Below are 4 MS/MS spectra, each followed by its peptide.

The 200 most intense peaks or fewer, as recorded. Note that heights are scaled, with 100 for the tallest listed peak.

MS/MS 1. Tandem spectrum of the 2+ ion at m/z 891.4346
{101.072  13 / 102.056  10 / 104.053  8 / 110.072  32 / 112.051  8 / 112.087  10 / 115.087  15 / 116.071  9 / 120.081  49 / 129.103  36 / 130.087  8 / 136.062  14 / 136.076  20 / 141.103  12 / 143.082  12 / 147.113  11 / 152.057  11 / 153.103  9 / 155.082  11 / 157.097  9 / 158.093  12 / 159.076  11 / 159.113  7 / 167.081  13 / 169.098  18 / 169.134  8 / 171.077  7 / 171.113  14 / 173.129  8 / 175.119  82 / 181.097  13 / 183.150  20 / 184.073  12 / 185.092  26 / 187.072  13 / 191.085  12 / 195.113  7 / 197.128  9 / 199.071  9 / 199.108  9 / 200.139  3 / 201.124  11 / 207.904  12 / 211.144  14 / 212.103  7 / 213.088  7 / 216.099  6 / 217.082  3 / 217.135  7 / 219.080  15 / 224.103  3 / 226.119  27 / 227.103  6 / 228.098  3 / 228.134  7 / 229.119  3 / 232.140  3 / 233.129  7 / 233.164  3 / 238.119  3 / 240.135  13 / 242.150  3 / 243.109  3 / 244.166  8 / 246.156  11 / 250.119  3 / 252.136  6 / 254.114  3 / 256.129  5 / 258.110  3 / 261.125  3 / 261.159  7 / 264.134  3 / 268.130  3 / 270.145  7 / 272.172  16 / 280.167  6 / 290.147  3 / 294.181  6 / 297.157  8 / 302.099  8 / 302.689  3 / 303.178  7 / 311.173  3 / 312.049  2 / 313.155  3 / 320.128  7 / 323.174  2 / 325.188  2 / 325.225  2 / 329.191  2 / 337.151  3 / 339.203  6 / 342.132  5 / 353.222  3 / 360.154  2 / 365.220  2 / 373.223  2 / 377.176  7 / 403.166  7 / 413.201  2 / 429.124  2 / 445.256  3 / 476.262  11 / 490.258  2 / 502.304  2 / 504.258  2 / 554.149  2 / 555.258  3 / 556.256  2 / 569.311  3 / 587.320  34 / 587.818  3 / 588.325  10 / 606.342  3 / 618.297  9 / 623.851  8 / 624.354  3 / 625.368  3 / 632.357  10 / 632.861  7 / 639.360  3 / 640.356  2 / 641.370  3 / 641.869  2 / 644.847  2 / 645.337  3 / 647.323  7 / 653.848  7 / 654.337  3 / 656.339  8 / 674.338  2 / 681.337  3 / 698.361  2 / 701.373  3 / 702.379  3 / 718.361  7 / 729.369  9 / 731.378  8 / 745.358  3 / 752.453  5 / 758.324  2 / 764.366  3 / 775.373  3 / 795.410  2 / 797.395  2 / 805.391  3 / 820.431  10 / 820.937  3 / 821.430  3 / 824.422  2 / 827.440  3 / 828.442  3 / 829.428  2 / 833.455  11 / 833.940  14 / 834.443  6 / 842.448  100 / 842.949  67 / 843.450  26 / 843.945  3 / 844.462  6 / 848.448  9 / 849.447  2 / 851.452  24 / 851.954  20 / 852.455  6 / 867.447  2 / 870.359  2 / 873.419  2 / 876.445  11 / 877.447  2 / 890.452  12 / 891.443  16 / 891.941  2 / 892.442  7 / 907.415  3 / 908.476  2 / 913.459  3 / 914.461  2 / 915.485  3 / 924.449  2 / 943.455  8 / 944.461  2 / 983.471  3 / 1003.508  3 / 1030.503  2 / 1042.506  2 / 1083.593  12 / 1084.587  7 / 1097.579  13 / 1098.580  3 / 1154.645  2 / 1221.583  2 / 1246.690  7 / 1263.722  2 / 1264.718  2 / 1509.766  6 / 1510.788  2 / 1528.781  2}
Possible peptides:
- SMTTPQILRS[+79.9663]PLSDR (almost certain)
Mass error: +0.2 ppm; Protein match: DUF4484 domain-containing protein (NCU00167, Q7RXP1); Protein's organism: Neurospora crassa
Fragment matches: 842.448: precursor-H3PO4++, 175.119: y1+, 842.949: precursor-H3PO4++ isotope, 587.320: y5+, 843.450: precursor-H3PO4++ 2nd isotope, 219.080: b2+, 1097.579: b10-H3PO4+, 101.072: immonium Q, 191.085: a2+, 158.093: y1-NH3+, 632.357: y11-H3PO4++, 112.087: immonium R-NH3, 588.325: y5+ isotope, 104.053: immonium M, 656.339: y6-H3PO4+, 377.176: y3+, 320.128: b3+, 632.861: y11-H3PO4++ isotope, 403.166: b4-H2O+, 1509.766: b14-H3PO4+, 339.203: int(PQI), 290.147: y2+, 843.945: precursor-H3PO4++ 3rd isotope, 569.311: y5-H2O+, 1098.580: b10-H3PO4+ isotope, 1264.718: y11-H3PO4+ isotope, 490.258: y4+, 1263.722: y11-H3PO4+, 360.154: y3-NH3+, 413.201: int(PLSD)

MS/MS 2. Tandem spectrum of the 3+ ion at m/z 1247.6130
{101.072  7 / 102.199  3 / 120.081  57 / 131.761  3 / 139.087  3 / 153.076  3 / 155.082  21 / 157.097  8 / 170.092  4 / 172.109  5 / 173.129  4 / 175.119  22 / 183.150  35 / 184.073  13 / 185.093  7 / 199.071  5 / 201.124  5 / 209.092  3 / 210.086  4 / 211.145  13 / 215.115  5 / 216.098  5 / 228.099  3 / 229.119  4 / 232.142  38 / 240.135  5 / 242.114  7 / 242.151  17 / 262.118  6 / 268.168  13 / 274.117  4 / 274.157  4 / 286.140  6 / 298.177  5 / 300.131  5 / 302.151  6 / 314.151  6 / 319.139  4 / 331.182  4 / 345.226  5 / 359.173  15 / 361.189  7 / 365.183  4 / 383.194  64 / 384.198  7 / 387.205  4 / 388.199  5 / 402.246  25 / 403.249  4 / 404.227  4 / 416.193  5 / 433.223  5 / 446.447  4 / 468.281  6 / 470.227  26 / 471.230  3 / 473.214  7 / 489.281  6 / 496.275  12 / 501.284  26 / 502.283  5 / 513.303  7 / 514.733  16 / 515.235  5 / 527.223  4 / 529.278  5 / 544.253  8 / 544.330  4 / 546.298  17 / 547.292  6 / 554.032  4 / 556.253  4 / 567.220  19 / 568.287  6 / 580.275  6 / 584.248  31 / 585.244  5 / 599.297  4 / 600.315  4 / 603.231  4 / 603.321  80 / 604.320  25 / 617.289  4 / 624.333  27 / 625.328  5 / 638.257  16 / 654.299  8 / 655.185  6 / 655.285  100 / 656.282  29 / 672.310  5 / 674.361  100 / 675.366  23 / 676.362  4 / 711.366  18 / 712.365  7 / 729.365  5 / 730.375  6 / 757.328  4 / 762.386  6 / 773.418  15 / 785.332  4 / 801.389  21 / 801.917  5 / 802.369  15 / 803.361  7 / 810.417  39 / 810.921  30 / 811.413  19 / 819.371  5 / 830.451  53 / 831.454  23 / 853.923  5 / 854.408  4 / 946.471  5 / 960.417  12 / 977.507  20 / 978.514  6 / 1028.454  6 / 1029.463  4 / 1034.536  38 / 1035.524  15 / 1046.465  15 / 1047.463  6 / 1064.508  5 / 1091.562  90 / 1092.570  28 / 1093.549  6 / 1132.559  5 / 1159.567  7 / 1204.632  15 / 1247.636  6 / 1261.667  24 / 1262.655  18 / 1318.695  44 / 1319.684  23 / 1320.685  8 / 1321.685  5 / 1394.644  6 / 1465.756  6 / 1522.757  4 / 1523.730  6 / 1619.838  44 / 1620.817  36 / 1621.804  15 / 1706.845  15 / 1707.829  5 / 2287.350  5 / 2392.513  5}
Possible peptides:
- QPFNNAFGTSIFSPIGDLQSPGFGGLGGFGVAGGSGLGR (almost certain)
Mass error: -5.6 ppm; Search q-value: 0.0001; Protein match: GYF domain-containing protein (NCU09657, Q7S266); Protein's organism: Neurospora crassa
Fragment matches: 655.285: b6-NH3+, 674.361: y8+, 1091.562: y13+, 603.321: y7+, 383.194: int(PIGD), 120.081: immonium F, 830.451: y10+, 1619.838: y19+, 1318.695: y16+, 810.417: y19++, 1034.536: y12+, 232.142: y2+, 183.150: int(PI-CO), 584.248: b5-NH3+, 810.921: y19++ isotope, 1092.570: y13+ isotope, 624.333: int(PIGDLQ), 604.320: y7+ isotope, 402.246: y4+, 1261.667: y15+, 831.454: y10+ isotope, 675.366: y8+ isotope, 175.119: y1+, 155.082: int(PG), 977.507: y11+, 546.298: y6+, 242.151: int(LQ), 1204.632: y14+, 1706.845: y20+, 359.173: int(PFN), 1046.465: b10-H2O+, 773.418: y9+, 268.168: int(PIG), 211.145: int(PI), 960.417: b9-NH3+, 496.275: int(PIGDL), 654.299: b6-H2O+, 544.253: int(PFNNA), 157.097: int(GV), 1159.567: b11-H2O+, 384.198: int(PIGD) isotope, 242.114: int(SPG), 361.189: int(GFGV), 473.214: int(PFNN), 185.093: int(SP), 101.072: a1+, 1465.756: y17+, 978.514: y11+ isotope, 1394.644: b13-NH3+, 489.281: y5+, 262.118: int(FN), 286.140: int(IGD), 302.151: int(PGF), 1047.463: b10-H2O+ isotope, 819.371: b7+, 345.226: y3+, 801.917: y19-NH3++, 201.124: int(SI), 416.193: int(PGFGG), 216.098: int(QS), 300.131: int(NNA), 215.115: y2-NH3+, 529.278: y6-NH3+, 298.177: int(SPI), 672.310: b6+, 853.923: y20++, 173.129: int(SI-CO), 1522.757: y18+, 403.249: y4+ isotope, 229.119: int(DL), 319.139: int(GFGG), 209.092: b2-NH3+

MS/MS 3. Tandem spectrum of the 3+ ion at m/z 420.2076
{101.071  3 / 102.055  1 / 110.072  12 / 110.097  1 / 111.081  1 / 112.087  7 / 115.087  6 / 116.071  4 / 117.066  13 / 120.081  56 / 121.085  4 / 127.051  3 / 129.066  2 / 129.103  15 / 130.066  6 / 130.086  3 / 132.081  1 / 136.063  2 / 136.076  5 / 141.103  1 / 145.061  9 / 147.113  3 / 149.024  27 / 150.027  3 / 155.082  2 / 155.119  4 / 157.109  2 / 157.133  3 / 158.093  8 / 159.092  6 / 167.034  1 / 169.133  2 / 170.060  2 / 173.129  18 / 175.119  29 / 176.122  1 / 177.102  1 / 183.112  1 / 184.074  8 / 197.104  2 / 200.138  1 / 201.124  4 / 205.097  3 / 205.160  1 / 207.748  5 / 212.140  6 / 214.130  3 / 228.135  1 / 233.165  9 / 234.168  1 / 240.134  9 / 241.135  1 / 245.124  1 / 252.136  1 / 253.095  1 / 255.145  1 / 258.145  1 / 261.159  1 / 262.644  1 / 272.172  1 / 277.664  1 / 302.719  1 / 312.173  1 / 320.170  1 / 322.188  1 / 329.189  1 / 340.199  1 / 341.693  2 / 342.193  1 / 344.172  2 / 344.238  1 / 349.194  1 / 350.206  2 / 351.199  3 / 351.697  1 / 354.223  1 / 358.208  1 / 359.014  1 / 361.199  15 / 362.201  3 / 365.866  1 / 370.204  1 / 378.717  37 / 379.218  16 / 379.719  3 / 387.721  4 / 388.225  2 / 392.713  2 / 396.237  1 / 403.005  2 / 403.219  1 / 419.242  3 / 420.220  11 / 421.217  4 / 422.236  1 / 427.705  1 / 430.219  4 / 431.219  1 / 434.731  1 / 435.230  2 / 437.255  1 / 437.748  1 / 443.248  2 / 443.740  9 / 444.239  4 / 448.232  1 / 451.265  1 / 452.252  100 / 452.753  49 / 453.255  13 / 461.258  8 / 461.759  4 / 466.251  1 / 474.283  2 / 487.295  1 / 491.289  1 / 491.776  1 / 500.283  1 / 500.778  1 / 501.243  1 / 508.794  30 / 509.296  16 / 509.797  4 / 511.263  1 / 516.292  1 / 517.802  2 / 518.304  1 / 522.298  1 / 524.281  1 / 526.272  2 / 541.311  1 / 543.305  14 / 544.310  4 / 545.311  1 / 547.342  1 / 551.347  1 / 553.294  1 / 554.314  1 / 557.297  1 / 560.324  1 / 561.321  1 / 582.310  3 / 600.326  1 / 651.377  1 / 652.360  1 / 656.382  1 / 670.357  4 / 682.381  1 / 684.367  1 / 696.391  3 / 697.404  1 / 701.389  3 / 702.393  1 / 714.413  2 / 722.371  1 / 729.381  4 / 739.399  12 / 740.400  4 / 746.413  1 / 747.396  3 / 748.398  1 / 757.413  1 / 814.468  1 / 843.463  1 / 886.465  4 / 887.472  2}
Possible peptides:
- GSLFGRLS[+79.9663]WR (almost certain)
Mass error: -0.8 ppm; Protein match: Plasma membrane iron permease (NCU03497, Q1K4N9); Protein's organism: Neurospora crassa
Fragment matches: 452.252: y7-H3PO4++, 120.081: immonium F, 452.753: y7-H3PO4++ isotope, 378.717: y6-H3PO4++, 508.794: y8-H3PO4++, 175.119: y1+, 173.129: int(SL-CO), 379.218: y6-H3PO4++ isotope, 509.296: y8-H3PO4++ isotope, 361.199: y2+, 543.305: y4-H3PO4+, 117.066: a2+, 453.255: y7-H3PO4++ 2nd isotope, 145.061: b2+, 240.134: b3-H2O+, 233.165: int(LF-CO), 158.093: y1-NH3+, 112.087: immonium R-NH3, 159.092: immonium W, 544.310: y4-H3PO4+ isotope, 121.085: immonium F isotope, 509.797: y8-H3PO4++ 2nd isotope, 201.124: int(SL), 430.219: y3-H3PO4+, 362.201: y2+ isotope, 127.051: b2-H2O+, 379.719: y6-H3PO4++ 2nd isotope, 205.097: int(FG), 214.130: int(GR), 344.172: y2-NH3+, 350.206: y5-H3PO4++, 474.283: int(LFGR), 157.109: y1-H2O+, 258.145: b3+, 176.122: y1+ isotope, 183.112: int(SL-H2O), 177.102: int(FG-CO), 261.159: int(LF), 427.705: y6++, 545.311: y4-H3PO4+ 2nd isotope, 501.243: y7++, 431.219: y3-H3PO4+ isotope, 600.326: b6-H2O+, 241.135: b3-H2O+ isotope, 234.168: int(LF-CO) isotope

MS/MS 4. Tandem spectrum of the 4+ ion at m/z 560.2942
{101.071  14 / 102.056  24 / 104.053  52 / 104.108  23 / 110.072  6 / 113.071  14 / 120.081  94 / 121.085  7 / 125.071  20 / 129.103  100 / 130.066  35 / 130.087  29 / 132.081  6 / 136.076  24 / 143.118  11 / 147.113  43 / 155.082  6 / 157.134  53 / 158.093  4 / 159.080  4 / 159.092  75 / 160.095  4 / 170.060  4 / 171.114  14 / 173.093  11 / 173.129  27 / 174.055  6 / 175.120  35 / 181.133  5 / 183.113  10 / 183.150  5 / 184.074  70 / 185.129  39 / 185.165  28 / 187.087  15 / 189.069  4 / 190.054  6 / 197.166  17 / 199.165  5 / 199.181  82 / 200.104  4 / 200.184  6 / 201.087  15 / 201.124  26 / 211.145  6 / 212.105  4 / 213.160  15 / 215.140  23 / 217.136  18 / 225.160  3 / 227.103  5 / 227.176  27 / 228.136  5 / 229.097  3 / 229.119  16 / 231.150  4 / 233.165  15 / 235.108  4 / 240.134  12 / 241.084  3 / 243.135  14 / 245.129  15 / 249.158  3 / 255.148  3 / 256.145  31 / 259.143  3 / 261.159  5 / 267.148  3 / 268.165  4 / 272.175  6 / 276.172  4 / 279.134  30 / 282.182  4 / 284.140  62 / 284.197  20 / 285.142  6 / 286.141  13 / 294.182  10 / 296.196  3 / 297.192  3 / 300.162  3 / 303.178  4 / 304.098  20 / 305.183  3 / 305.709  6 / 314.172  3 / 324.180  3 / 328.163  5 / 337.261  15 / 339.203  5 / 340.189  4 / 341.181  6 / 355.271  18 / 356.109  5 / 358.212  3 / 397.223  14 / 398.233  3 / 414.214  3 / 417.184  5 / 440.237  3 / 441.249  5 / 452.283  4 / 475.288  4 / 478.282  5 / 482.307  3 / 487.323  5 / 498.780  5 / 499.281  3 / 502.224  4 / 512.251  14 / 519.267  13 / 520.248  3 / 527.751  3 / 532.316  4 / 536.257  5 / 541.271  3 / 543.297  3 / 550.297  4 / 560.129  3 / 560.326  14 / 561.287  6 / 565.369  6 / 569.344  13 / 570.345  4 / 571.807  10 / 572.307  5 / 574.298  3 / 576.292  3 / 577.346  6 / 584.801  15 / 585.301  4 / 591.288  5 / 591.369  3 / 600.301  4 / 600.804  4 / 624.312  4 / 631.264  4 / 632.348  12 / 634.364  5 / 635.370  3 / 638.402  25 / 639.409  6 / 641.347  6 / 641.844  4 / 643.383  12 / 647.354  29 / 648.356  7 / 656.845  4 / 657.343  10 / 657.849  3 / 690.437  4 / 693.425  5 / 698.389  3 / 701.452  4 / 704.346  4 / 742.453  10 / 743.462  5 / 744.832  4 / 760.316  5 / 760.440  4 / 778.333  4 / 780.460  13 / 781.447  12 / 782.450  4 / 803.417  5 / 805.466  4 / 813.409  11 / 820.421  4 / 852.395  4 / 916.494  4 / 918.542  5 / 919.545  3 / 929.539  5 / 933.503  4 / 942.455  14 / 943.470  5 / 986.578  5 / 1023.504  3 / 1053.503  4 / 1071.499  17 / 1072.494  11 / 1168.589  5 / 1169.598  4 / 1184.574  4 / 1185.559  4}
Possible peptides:
- KLLPWLDGMLEEDEKFFK (almost certain)
Mass error: +1.5 ppm; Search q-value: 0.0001; Protein match: Fructose-bisphosphate aldolase (fba, P53444); Protein's organism: Neurospora crassa
Fragment matches: 129.103: y1-H2O+, 120.081: immonium F, 159.092: immonium W, 104.053: immonium M, 147.113: y1+, 130.087: y1-NH3+, 638.402: b5+, 102.056: immonium E, 304.098: int(DGM), 355.271: b3+, 1071.499: y8+, 337.261: b3-H2O+, 397.223: int(LPW), 512.251: int(PWLD), 942.455: y7+, 286.141: int(LDG), 569.344: y4+, 813.409: y6+, 1072.494: y8+ isotope, 294.182: y2+, 121.085: immonium F isotope, 639.409: b5+ isotope, 341.181: y5-NH3++, 536.257: y8++, 441.249: y3+, 1184.574: y9+, 570.345: y4+ isotope, 160.095: immonium W isotope, 276.172: y2-H2O+, 698.389: y5+, 225.160: b2-NH3+

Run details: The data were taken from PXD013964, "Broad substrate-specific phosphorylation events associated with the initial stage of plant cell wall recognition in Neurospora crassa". The sample under study is from Neurospora crassa. Digested with trypsin. Note that the instrument was Q Exactive.